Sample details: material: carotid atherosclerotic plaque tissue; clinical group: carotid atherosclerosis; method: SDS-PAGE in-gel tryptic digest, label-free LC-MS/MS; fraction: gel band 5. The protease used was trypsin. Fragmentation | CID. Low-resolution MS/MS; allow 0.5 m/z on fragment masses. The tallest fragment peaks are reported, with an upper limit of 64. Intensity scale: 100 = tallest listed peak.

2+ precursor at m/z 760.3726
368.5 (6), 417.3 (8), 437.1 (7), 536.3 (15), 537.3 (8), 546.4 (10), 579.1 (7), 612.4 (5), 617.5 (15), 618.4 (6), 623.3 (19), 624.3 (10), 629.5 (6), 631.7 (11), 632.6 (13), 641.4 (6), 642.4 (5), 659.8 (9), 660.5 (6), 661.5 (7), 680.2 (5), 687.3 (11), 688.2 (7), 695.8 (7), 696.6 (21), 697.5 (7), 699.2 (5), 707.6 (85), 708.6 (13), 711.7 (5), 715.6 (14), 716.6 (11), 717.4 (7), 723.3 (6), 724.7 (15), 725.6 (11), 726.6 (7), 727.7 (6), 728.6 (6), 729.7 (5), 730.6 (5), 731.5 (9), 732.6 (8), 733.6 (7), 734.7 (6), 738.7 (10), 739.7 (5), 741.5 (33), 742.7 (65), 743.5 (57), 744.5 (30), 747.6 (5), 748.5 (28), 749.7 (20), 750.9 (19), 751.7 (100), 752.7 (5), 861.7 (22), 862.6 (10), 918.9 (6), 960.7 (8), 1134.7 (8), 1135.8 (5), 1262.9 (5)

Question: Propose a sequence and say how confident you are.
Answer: EQQC[Propionamide]VIMAENRK
Confidence in the match: 90%

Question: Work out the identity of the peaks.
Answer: y3 417.3, y4 546.4, y5 617.5, y5 iso1 618.4, b5-H2O 641.4, y6-NH3 731.5, y6 748.5, prec-H2O^2 751.7, y7 861.7, y7 iso1 862.6, y8 960.7, y9 1134.7, y9 iso1 1135.8, y10 1262.9

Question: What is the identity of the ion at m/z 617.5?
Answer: The peak at m/z 617.5 is y5: the last 5 residues (AENRK), charge 1+.

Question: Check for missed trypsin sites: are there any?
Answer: 1 (after R11).

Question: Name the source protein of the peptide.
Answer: Plasminogen (PLG, P00747), residues 70 to 81; number of other genes with the same peptide: 1.